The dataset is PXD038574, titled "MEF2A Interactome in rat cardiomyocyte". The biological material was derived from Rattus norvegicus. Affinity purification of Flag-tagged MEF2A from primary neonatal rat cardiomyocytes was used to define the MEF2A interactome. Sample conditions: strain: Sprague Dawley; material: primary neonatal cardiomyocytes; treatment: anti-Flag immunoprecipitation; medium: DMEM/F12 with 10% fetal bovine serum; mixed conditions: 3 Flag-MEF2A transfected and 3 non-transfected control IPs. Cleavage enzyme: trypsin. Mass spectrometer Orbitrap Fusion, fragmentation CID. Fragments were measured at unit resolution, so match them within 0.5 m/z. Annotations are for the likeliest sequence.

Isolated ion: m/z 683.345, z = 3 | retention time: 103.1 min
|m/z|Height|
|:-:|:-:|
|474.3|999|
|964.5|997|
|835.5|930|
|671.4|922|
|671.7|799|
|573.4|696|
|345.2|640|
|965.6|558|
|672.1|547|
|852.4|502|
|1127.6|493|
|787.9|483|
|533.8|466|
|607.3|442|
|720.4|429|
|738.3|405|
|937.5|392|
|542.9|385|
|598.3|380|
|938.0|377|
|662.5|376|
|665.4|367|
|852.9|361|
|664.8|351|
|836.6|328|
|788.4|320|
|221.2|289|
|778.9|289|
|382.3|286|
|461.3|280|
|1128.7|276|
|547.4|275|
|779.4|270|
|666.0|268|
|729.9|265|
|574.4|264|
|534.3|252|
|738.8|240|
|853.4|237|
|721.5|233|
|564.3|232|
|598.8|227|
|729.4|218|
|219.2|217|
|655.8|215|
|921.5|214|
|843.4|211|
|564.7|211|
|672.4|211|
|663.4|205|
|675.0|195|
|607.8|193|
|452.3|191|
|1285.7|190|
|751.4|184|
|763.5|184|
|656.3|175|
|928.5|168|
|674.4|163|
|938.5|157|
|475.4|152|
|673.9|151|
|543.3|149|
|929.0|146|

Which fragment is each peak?
  345.2 y3+
  474.3 y4+
  573.4 y5+
  720.4 y6+
  835.5 y7+
  964.5 y8+
  1127.6 y9+
  564.3 y9++
  1285.7 y11+
  751.4 y13++
  547.4 b2+
  662.5 b3+
  763.5 b4+
  382.3 b4++
  921.5 b6+
  461.3 b6++
  542.9 b7++
  607.3 b8++
  664.8 b9++
  738.3 b10++
  787.9 b11++
  852.4 b12++
  937.5 b14++
  533.8 b7-H2O++
  598.3 b8-H2O++
  729.4 b10-H2O++
  778.9 b11-H2O++
  843.4 b12-H2O++
  928.5 b14-H2O++
  475.4 y4+ 13C
  574.4 y5+ 13C
  663.4 b3+ 13C
  721.5 y6+ 13C
  836.6 y7+ 13C
  965.6 y8+ 13C
  1128.7 y9+ 13C

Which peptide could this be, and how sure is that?
NK(itraq8)DTGTYEDFVEGLR
Estimated probability: 98%